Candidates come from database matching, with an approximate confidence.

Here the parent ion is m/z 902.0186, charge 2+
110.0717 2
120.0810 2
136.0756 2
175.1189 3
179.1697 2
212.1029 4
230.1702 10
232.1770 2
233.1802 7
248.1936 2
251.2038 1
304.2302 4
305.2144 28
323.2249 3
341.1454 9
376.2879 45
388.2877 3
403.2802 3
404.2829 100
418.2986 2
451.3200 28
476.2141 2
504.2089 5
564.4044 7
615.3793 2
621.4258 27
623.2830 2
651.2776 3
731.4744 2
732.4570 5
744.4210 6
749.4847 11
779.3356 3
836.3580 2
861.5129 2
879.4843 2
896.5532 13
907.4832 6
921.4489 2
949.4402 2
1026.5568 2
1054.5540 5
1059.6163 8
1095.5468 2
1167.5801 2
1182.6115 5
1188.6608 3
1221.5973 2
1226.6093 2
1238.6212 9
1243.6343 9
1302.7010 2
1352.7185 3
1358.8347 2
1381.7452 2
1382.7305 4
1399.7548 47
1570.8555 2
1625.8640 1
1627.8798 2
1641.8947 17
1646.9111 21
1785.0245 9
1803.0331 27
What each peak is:
451.3200 y1 +K(tmtpro)
564.4044 y2 +L
621.4258 y3 +G
749.4847 y4 +Q
896.5532 y5 +F
1059.6163 y6 +Y
1188.6608 y7 +E
1302.7010 y8 +N
1399.7548 y9 +P
404.2829 b1 +(tmtpro)-V
615.3793 b3 +PN
744.4210 b4 +E
907.4832 b5 +Y
1054.5540 b6 +F
1182.6115 b7 +Q
1352.7185 b9 +GL
731.4744 y4-H2O
732.4570 y4-NH3
1381.7452 y9-H2O
1382.7305 y9-NH3
376.2879 a1
879.4843 a5
1026.5568 a6
1803.0331 precursor
212.1029 int(PN)
341.1454 int(PNE)
504.2089 int(PNEY)
651.2776 int(PNEYF)
779.3356 int(PNEYFQ)
120.0810 imm(F)
136.0756 imm(Y)
305.2144 intact tag
Sequences that fit:
  (tmtpro)-VPNEYFQGLK(tmtpro) | almost certain, 99%
Theoretical neutral mass: 1802.0224 Da; Intensity explained: 75%; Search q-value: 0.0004; Source protein: Lumican (LUM, A0A9F2WFY0); Protein positions: 227-236; Species: Python bivittatus; Observed mass: 1802.023 Da

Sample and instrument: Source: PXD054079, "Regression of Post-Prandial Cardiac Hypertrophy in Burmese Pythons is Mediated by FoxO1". Biological source: Python bivittatus. The sample: material: heart ventricle tissue; mixed: pooled feeding timepoints (TMT multiplex). Digestion enzyme: trypsin. Source instrument: Q Exactive HF-X. Charge deconvolution was applied to those fragments whose charge was readable.